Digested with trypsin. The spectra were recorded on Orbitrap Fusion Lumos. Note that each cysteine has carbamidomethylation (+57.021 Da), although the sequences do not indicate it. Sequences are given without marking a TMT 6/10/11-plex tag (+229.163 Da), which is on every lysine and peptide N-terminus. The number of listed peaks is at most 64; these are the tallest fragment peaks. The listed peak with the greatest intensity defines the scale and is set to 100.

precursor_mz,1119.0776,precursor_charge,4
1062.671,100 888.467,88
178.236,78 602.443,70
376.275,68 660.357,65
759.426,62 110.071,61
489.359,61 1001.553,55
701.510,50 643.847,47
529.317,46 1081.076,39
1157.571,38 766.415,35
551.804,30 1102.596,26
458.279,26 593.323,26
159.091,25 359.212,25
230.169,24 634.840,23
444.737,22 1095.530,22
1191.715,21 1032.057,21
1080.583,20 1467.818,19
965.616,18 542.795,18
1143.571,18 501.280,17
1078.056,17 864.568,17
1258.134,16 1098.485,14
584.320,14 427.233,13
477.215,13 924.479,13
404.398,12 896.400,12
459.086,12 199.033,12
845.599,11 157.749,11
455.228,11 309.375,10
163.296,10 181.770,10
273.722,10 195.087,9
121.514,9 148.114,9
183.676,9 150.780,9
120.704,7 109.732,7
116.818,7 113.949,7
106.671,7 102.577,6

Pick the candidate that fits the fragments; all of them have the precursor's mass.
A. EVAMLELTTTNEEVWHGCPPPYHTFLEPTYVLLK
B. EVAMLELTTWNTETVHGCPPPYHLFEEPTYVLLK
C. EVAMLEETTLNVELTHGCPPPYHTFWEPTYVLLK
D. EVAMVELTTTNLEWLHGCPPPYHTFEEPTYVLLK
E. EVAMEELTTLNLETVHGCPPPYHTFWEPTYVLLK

D fits best. b and y ion matches: 12 for A, 13 for B, 12 for C, 20 for D and 13 for E.

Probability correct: 99%
Peaks accounted for: y1 = 376.28, y2 = 489.36, y3 = 602.44, y4 = 701.51, y5 = 864.57, y6 = 965.62, y7 = 1062.67, y8 = 1191.72, y10 = 1467.82, y15 2+ = 1032.06, y16 2+ = 1080.58, b1 = 359.21, b2 = 458.28, b3 = 529.32, b4 = 660.36, b5 = 759.43, b6 = 888.47, b7 = 1001.55, b8 = 1102.60, b18 2+ = 1157.57, int HG = 195.09, int PPPY = 455.23, imm(H) = 110.07, imm(W) = 159.09, cleaved tag = 230.17, y16 2+ isotope = 1081.08